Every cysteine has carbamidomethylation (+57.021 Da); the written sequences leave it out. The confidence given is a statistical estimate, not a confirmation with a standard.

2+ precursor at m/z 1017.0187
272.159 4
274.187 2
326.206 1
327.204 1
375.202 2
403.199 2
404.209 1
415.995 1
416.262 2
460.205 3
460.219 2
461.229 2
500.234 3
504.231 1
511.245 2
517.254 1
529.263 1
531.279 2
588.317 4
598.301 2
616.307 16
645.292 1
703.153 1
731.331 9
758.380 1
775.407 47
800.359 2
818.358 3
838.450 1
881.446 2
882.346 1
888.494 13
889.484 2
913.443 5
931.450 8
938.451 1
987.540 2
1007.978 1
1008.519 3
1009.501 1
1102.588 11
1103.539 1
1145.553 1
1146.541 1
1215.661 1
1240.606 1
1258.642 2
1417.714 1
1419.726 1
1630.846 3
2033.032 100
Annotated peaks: y2 +VR 274.187, y4 +AA 416.262, y5 +D 531.279, y7 +PF 775.407, y8 +L 888.494, y10 +DV 1102.588, y11 +I 1215.661, y13 +DS 1417.714, y16 +GGV 1630.846, y17(2+) +M 881.446, b3 +SAI 272.159, b4 +M 403.199, b5 +G 460.219, b6 +G 517.254, b7 +V 616.307, b8 +D 731.331, b9 +S 818.358, b10 +I 931.450, b12 +DV 1145.553, b13 +L 1258.642, y7-17 758.380, b7-18 598.301, b9-18 800.359, b10-18 913.443, b13-18 1240.606, a4 375.202, a7 588.317, p-17(2+) 1008.519, p 2033.032
Shortlist:
1. SAIMGGVDSIDVLPFDAAVR: near certain, 99%
PTMs: none | Molecular formula: C89H145N23O29S | Calculated monoisotopic mass: 2032.0299 Da | Mass error: -3.5 ppm | Share of listed intensity explained: 88% | Bond coverage: 13 of 19 | Protein's organism: Akkermansia muciniphila | Peptide ends: one end was not made by the enzyme

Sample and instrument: The biological material was derived from Akkermansia muciniphila ATCC BAA-835. Sample conditions: strain: ATCC BAA-835; treatment: monoculture; medium: BHI base medium; material: cell pellet; time: 24 h. Peptides were generated by digestion with trypsin. Analysis was carried out on timsTOF Pro.